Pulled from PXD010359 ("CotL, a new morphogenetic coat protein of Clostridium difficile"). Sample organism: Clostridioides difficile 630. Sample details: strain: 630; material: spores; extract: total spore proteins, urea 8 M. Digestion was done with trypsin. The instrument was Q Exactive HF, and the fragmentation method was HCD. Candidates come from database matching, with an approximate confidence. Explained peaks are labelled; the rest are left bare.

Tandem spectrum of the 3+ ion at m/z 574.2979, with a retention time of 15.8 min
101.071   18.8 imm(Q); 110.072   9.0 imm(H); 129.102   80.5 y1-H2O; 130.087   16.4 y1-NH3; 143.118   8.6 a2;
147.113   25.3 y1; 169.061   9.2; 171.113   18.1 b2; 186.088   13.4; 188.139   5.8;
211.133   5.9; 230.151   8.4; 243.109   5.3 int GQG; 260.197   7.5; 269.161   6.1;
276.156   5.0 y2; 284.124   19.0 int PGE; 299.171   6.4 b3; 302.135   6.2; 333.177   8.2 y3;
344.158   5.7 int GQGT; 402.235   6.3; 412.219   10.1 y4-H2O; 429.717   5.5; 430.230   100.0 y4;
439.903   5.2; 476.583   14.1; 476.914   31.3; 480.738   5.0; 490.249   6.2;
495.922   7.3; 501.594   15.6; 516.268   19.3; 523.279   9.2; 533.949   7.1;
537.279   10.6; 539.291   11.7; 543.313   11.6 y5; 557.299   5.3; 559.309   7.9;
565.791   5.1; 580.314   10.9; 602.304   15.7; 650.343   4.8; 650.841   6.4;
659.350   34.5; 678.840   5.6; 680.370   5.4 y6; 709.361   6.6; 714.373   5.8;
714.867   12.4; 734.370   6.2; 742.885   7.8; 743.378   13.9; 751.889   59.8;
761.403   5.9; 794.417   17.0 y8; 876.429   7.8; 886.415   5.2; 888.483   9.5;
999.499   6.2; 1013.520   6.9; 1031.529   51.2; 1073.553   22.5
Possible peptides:
1) IGQGTK[+57.0215]PGMGGHLPGEK (confidence 40%)
2) IGQGTKPGM[+57.0215]GGHLPGEK (confidence 10%)
3) [+57.0215]-IGQGTKPGMGGHLPGEK (confidence 5%)
The fragments leave the site open.
Precursor neutral mass: 1719.872 Da